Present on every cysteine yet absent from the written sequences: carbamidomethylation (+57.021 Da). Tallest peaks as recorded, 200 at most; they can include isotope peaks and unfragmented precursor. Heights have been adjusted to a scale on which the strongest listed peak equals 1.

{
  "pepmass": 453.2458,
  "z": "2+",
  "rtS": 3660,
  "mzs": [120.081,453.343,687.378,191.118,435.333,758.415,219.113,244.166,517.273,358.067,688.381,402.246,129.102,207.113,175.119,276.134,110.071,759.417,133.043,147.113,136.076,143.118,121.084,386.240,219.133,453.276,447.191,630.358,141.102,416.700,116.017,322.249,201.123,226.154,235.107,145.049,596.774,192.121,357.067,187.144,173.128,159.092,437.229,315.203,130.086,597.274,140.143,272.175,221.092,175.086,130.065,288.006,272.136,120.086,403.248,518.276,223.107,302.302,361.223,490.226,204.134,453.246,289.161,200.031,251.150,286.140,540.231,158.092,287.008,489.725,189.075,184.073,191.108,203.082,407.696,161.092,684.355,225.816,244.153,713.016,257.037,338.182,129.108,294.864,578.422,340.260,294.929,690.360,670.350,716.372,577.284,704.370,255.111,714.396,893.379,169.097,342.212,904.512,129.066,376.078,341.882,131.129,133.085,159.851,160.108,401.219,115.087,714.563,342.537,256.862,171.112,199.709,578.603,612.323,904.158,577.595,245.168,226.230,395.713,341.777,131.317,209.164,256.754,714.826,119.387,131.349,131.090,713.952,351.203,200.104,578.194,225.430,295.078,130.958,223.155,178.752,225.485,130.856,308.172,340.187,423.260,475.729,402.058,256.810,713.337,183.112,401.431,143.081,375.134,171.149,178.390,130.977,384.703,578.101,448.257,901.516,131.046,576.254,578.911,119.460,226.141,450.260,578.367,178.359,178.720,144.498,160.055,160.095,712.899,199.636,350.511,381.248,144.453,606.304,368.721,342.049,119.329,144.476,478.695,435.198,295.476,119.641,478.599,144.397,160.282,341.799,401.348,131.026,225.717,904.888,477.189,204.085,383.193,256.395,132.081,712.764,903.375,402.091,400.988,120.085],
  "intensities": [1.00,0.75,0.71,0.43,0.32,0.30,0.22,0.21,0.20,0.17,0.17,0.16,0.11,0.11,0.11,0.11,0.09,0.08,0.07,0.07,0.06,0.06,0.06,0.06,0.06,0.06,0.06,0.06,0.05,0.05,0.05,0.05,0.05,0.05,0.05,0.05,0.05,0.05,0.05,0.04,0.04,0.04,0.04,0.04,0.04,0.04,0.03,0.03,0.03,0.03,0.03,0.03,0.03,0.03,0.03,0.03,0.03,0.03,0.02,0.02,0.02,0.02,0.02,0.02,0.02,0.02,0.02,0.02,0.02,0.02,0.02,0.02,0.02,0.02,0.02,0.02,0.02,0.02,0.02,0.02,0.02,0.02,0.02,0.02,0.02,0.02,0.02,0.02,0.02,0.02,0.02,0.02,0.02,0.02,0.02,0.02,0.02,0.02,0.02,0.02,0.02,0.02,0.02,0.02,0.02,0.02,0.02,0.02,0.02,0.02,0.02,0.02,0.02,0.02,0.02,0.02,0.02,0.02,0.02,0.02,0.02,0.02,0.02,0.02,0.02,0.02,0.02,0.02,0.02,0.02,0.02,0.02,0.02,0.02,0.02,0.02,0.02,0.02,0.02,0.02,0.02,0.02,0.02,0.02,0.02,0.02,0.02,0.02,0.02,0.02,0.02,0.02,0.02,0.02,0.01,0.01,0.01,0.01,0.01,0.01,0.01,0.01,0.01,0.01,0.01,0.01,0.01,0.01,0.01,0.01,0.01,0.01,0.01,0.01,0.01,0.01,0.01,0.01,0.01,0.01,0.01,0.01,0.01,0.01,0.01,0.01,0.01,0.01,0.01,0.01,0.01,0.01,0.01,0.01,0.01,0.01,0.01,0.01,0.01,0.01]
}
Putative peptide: FAGLDLNR
How sure: 99%
Modified residues: none
Molecular formula: C40H64N12O12
Explained intensity: 42%
Neutral mass: 904.477 Da
Labelled peaks: 120.081 is imm. F, 121.084 is imm. F M+1, 129.066 is int AG, 143.118 is int GL-CO, 158.092 is y1-NH3, 171.112 is int GL, 175.119 is y1, 191.118 is a2, 192.121 is a2 M+1, 219.113 is b2, 272.136 is y2-NH3, 276.134 is b3, 286.140 is int GLD, 289.161 is y2, 402.246 is y3, 403.248 is y3 M+1, 453.246 is p++, 517.273 is y4, 518.276 is y4 M+1, 630.358 is y5, 670.350 is y6-NH3, 687.378 is y6, 688.381 is y6 M+1, 758.415 is y7, 759.417 is y7 M+1

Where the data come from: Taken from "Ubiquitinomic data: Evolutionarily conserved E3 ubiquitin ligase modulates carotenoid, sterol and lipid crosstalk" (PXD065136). The sample was prepared from Phaffia rhodozyma. Sample details: strain: CBS 6938; material: cells; time: 12 h culture; extract: K-ε-GG ubiquitin remnant peptide enrichment. Protease for the digest: trypsin. Fragmentation by HCD; spectra measured on Q Exactive HF-X.